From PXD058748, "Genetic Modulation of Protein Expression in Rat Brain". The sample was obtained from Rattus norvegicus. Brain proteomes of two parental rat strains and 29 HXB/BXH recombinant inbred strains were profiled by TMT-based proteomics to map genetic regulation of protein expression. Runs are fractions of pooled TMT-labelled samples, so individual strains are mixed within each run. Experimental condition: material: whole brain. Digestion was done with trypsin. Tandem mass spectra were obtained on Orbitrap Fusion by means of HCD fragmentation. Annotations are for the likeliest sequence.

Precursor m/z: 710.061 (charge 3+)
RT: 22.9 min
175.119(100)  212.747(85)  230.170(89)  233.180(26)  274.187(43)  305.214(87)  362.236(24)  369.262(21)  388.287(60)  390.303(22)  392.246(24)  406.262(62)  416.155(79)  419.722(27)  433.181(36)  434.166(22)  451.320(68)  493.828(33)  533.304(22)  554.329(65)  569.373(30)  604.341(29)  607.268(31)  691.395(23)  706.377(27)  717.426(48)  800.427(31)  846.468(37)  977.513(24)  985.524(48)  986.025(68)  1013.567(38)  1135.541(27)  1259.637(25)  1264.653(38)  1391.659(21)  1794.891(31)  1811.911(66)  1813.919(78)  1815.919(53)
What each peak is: {"175.119": "y(1)", "274.187": "y(2)", "533.304": "y(5)", "604.341": "y(6)", "717.426": "y(7)", "846.468": "y(8)", "1135.541": "y(10)", "1391.659": "y(12)", "369.262": "b(1)(2+)", "706.377": "b(6)(2+)", "305.214": "whole tag"}
Interpretation: [TMTpro]-K[TMTpro]QQC[Carbamidomethyl]EELATGTVR (confidence 99%)
Theoretical neutral mass: 2127.1603 Da
Explained intensity: 26%
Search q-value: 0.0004
Measured neutral mass: 2127.161 Da